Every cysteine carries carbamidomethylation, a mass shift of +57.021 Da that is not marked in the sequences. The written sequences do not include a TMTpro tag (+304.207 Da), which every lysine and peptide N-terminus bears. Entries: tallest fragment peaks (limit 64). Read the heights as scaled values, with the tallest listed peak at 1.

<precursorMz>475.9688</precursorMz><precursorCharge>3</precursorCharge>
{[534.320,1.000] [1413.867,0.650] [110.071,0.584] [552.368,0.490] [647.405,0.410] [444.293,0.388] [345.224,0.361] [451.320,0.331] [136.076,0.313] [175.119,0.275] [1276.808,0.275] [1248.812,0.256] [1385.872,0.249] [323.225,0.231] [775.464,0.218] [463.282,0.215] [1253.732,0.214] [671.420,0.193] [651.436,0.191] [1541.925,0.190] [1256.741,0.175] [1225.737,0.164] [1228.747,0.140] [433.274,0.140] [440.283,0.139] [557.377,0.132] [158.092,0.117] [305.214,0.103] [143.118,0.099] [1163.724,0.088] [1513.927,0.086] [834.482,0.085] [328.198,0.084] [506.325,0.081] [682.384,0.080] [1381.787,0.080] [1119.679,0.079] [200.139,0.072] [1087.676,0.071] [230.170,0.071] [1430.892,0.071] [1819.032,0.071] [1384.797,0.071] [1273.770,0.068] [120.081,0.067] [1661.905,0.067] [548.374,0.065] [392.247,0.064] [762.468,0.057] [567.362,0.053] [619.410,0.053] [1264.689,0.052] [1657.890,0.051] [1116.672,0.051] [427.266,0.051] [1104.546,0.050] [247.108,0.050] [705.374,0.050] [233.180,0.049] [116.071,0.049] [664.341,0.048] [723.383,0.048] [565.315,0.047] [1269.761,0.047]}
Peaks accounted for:
451.320 y1
552.368 y2
651.436 y3
392.247 b1
463.282 b2
534.320 b3
647.405 b4
775.464 b5
762.468 y4-NH3
506.325 a3
619.410 a4
305.214 whole tag
Top hit: SAALQVTK, 99%
PTMs: only the fixed ones
Chemical formula: C51[13C]14H114N12[15N]4O18
Theoretical neutral mass: 1424.8848 Da
Mass error: -0.2 ppm
Bonds covered: 7 of 7
Precursor neutral mass: 1424.885 Da

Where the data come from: Species sampled: Rattus norvegicus. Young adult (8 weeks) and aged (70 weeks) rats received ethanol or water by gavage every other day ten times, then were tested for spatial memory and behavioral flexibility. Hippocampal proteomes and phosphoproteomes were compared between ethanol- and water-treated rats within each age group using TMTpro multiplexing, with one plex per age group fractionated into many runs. Sample conditions: material: hippocampus; time: aged (70 weeks old at start); tmt mix: ethanol gavage and water gavage rats; fraction: 11. Digested with trypsin. The spectra were recorded on Q Exactive HF.